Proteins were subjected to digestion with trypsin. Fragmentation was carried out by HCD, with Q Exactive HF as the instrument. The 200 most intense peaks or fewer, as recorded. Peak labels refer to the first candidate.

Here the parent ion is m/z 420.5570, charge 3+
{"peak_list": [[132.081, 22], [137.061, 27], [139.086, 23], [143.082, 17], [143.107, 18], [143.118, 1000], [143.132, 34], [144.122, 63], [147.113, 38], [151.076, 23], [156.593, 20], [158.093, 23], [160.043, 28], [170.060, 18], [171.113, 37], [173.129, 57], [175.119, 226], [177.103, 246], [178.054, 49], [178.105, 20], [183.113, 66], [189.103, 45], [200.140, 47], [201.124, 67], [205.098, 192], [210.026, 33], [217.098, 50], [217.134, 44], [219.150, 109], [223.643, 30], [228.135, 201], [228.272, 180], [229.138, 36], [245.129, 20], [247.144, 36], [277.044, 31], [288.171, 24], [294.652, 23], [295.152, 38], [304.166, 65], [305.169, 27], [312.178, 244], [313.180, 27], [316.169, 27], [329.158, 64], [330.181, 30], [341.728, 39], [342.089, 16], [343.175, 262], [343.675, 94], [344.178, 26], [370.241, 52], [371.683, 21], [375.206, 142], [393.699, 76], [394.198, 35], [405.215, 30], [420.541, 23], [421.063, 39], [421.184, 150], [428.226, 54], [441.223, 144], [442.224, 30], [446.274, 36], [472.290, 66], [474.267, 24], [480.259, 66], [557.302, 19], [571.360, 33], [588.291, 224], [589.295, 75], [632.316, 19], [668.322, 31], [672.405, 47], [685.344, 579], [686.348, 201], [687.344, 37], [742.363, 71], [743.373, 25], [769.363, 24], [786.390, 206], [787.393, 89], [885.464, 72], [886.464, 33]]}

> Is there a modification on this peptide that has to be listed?
Yes, this peptide carries carbamidomethylation on the N-terminus.

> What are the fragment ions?
143.118 (a1), 685.344 (y5), 343.175 (y5 2+), 177.103 (internal GF-CO), 312.178 (y2), 175.119 (y1), 588.291 (y4), 786.390 (y6), 228.135 (b2), 686.348 (y5 M+1), 205.098 (internal GF), 441.223 (y3), 375.206 (b3), 219.150 (internal FV-CO), 343.675 (y5 2+ M+1), 787.393 (y6 M+1), 393.699 (y6 2+), 589.295 (y4 M+1), 885.464 (y7), 201.124 (internal VT), 183.113 (internal VT-H2O), 304.166 (internal GFV), 144.122 (a1 M+1), 173.129 (internal VT-CO), 200.140 (a2), 217.134 (internal PF-CO), 295.152 (y2-NH3), 171.113 (b1), 446.274 (a4), 229.138 (b2 M+1), 247.144 (internal FV), 394.198 (y6 2+ M+1), 886.464 (y7 M+1), 668.322 (y5-NH3), 405.215 (internal GFVT), 442.224 (y3 M+1), 305.169 (internal GFV M+1), 313.180 (y2 M+1), 344.178 (y5 2+ M+2), 474.267 (b4), 769.363 (y6-NH3), 294.652 (y4 2+), 158.093 (y1-NH3), 245.129 (internal PF), 156.593 (y2 2+), 178.105 (internal GF-CO M+1)

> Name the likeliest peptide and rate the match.
(+57.02)-IGFVTPFEHR
Chance of being right: 0.90
Close rivals: none found

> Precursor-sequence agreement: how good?
The calculated m/z is 420.5559, so the error is +2.6 ppm.